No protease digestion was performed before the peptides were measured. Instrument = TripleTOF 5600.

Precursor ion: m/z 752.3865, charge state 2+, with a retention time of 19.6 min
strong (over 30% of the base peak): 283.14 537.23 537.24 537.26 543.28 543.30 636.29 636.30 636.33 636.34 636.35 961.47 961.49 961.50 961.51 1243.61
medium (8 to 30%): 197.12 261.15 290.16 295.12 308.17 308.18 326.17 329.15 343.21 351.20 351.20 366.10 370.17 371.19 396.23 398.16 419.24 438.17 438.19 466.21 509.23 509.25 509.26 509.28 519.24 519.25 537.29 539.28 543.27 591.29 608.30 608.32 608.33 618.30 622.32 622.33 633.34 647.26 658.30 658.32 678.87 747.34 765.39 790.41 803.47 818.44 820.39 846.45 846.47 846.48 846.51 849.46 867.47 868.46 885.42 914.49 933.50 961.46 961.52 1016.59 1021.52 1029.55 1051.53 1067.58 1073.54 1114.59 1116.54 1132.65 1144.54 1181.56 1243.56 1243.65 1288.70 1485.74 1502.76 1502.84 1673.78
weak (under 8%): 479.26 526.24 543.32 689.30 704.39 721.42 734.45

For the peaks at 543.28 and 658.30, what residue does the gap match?
Here the gap is 115.02, a match for aspartate (D) with its residue mass of 115.03.

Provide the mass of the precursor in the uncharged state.
The calculation (m/z − 1.00728) × 2 returns 1502.758 Da.

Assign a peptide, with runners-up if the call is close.
VGGDHAVPLDPGQLE
Posterior probability: 99%

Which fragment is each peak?
261.15 (y2), 283.14 (internal-PGQ), 308.18 (internal-HAV), 329.15 (b4), 371.19 (y3-H2O), 396.23 (internal-PGQL), 466.21 (b5), 509.25 (a6), 519.24 (b6-H2O), 526.24 (y5-NH3), 537.24 (b6), 543.28 (y5), 608.32 (a7), 618.30 (b7-H2O), 622.32 (b13++), 636.30 (b7), 658.30 (y6), 678.87 (b14++), 846.45 (b9), 868.46 (y8), 933.50 (a10), 961.47 (b10), 1021.52 (y10-NH3), 1243.61 (b13)